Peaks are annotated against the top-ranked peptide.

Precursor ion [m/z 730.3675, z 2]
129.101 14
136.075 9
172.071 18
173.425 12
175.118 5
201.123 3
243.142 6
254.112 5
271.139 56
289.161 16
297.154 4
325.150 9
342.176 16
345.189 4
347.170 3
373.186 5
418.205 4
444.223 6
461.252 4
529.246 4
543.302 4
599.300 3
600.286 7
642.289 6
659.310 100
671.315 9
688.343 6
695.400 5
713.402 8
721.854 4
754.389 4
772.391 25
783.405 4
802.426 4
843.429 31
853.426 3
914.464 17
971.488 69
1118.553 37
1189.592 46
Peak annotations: 659.31 = y6+, 971.49 = y10+, 271.14 = b3+, 1189.59 = y12+, 1118.55 = y11+, 843.43 = y8+, 772.39 = y7+, 172.07 = b2+, 914.46 = y9+, 289.16 = y2+, 342.18 = b4+, 671.32 = b8-NH3+, 325.15 = b4-NH3+, 688.34 = b8+, 243.14 = a3+, 254.11 = b3-NH3+, 175.12 = y1+, 721.85 = p-NH3++, 783.41 = b9-H2O+, 754.39 = y7-H2O+, 347.17 = int. AFGA
Likeliest peptide: NGVAFGAALPGTDNR
ID confidence: secure, 99%
Chemical formula: C62H98N20O21
Calculated mass: 1458.7215 Da
Error: -0.7 ppm
Bonds covered: 10 of 14
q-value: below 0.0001
Taxon: [Clostridium] asparagiforme
Precursor neutral mass: 1458.720 Da
Order taken from the database: N1-G2, P10-D13

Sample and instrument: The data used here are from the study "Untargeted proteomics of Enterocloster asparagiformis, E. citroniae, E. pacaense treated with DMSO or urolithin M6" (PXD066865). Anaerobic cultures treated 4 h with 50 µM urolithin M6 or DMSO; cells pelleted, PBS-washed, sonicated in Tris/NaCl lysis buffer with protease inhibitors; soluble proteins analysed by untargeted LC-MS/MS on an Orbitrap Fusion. Recorded for this sample: material: cell lysate; treatment: vehicle (DMSO); time: 4 h. Digestion was done with trypsin. MS instrument: Orbitrap Fusion.